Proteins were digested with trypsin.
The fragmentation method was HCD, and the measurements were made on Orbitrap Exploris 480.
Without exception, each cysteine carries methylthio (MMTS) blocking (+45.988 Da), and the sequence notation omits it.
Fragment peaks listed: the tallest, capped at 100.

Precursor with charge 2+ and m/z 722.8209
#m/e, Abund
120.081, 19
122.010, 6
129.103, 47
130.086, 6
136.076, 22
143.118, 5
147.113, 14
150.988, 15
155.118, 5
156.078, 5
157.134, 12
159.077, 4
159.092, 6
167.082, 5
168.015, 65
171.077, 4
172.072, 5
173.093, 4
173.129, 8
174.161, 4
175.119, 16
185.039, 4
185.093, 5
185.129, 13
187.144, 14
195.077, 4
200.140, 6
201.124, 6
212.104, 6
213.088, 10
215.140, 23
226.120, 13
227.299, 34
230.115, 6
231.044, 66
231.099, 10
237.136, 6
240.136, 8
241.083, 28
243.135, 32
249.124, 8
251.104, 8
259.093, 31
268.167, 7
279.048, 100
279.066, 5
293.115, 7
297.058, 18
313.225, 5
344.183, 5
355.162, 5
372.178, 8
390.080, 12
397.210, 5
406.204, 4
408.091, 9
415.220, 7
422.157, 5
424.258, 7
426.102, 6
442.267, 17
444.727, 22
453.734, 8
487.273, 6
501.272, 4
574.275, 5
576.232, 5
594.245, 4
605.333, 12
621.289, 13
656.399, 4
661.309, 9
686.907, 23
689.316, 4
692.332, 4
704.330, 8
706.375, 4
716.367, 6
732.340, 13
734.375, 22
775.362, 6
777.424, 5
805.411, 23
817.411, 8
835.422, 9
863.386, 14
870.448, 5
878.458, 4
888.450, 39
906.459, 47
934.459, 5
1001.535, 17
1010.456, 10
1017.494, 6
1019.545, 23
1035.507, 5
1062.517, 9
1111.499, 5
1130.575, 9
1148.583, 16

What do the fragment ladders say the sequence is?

Neutral mass 1443.627 Da (precursor m/z 722.8209, 2+).

The y series is read from the C-terminus and starts from water plus a proton (19.018):
y1 168.015: +148.997 = C(+45.99)
y2 297.058: +129.043 = E
y3 426.102: +129.044 = E
The gap from the last y ion to the whole peptide (MH+) is 1018.53, which corresponds to an unread stretch

b series (read from the N-terminus; start 1.007, a proton):
b2 185.129: +184.122 = a mass that would fit A + L/I
b3 313.225: +128.096 = K
b4 442.267: +129.042 = E
b5 605.333: +163.066 = Y
b6 734.375: +129.042 = E
b7 805.411: +71.036 = A
b8 906.459: +101.048 = T
b9 1019.545: +113.086 = L/I
b10 1148.583: +129.038 = E
Going from the last b ion to the whole peptide (MH+ minus water): 278.04 = a mass that would fit C(+45.99) + E

So far the sequence reads [184.122]KEYEATLEEC, with masses in place of the unread parts. L stands for leucine or isoleucine, which have the same mass.

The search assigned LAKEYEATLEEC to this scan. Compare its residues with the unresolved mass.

184.122: LA, 184.121 by calculation
Calculated mass 1443.626 Da; observed 1443.627 Da.

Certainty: very strong
Peak labels:
| m/z | ion |
|---|---|
| 136.076 | immonium Y |
| 157.134 | a2 |
| 168.015 | y1 |
| 173.093 | internal-AT |
| 185.129 | b2 |
| 187.144 | internal-TL-CO |
| 200.140 | internal-AK |
| 215.140 | internal-TL |
| 231.099 | internal-EE-CO |
| 241.083 | internal-EE-H2O |
| 243.135 | internal-LE |
| 259.093 | internal-EE |
| 279.048 | y2-H2O |
| 293.115 | internal-EY |
| 297.058 | y2 |
| 313.225 | b3 |
| 344.183 | internal-TLE |
| 372.178 | internal-LEE |
| 408.091 | y3-H2O |
| 415.220 | internal-EATL |
| 422.157 | internal-EYE |
| 424.258 | b4-H2O |
| 426.102 | y3 |
| 442.267 | b4 |
| 444.727 | b8-H2O^2+ |
| 453.734 | b8^2+ |
| 501.272 | b9-H2O^2+ |
| 605.333 | b5 |
| 706.375 | a6 |
| 716.367 | b6-H2O |
| 734.375 | b6 |
| 805.411 | b7 |
| 888.450 | b8-H2O |
| 906.459 | b8 |
| 1001.535 | b9-H2O |
| 1019.545 | b9 |
| 1130.575 | b10-H2O |
| 1148.583 | b10 |